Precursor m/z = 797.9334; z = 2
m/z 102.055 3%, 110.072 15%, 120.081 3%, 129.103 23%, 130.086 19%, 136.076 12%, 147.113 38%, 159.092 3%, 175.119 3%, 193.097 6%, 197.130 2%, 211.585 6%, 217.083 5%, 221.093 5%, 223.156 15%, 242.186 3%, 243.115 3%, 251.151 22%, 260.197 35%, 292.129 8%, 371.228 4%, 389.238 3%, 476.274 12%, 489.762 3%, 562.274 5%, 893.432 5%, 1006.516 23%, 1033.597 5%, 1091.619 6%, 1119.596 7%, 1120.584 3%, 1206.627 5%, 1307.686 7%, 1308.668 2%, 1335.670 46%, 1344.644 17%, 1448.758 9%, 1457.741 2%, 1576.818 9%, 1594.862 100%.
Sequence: GYANRPSFLISEIK
ID confidence: 0.99
Modified residues: none; Theoretical neutral mass: 1593.8515 Da; Matched intensity: 77%; Bonds covered: 9 of 13; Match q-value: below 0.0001; Precursor neutral mass: 1593.852 Da
Matched peaks:
1594.862	prec
1335.670	b12
147.113	y1
260.197	y2
1006.516	b9
129.103	y1-H2O
130.086	y1-NH3
476.274	y4
136.076	Y immonium
1448.758	b13
292.129	b3
1119.596	b10
193.097	a2
1033.597	y9
217.083	int. SE
893.432	b8
562.274	b5
221.093	b2
1206.627	b11
371.228	y3-H2O
120.081	F immonium
242.186	y2-H2O
102.055	E immonium
389.238	y3

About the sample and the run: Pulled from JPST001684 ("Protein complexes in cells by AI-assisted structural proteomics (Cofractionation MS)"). The sample under study is from Bacillus subtilis subsp. subtilis str. 168. Experimental condition: strain: 168. The protein sample was treated with trypsin for digestion. Spectrometer: Q Exactive.